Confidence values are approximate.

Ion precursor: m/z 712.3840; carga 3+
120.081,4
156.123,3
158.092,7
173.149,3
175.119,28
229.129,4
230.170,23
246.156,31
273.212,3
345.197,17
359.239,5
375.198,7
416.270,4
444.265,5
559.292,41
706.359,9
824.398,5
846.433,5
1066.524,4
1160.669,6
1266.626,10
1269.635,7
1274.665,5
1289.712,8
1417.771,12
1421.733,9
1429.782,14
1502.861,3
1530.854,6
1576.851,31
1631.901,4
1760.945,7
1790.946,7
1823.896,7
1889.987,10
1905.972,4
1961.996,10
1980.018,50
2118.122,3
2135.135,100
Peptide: (tmt)-DVDFPK(tmt)EQLTEEAR
Confidence: confident
PTMs: a TMT 6/10/11-plex tag on the N-terminus and a TMT 6/10/11-plex tag on K6
Calculated mass: 2134.1312 Da
Precursor error: -0.5 ppm
Matched intensity: 75%
Bond coverage: 12 of 13
Protein: DnaJ homolog subfamily B member 11 (DNAJB11, Q9UBS4)
Neutral mass: 2134.130 Da
Peak annotations:
175.119: y1
246.156: y2
375.198: y3
846.433: y7
1429.782: y10
1576.851: y11
1790.946: y13
345.197: b1
444.265: b2
559.292: b3
706.359: b4
1160.669: b6
1289.712: b7
1417.771: b8
1530.854: b9
1631.901: b10
1760.945: b11
1889.987: b12
158.092: y1-NH3
229.129: y2-NH3
416.270: a2
1502.861: a9
2135.135: prec
120.081: Imm-F
230.170: whole tag

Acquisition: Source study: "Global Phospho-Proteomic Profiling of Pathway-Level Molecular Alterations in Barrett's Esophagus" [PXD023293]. organism=Homo sapiens. The sample: material: esophageal biopsy; multiplexed: Barrett's esophagus, paired adjacent normal and non-Barrett's control biopsies. Enzymatic digestion was performed using trypsin. Instrument | Q Exactive HF-X. Multiply charged fragments may be listed at their singly charged m/z, since the data were charge-deconvoluted.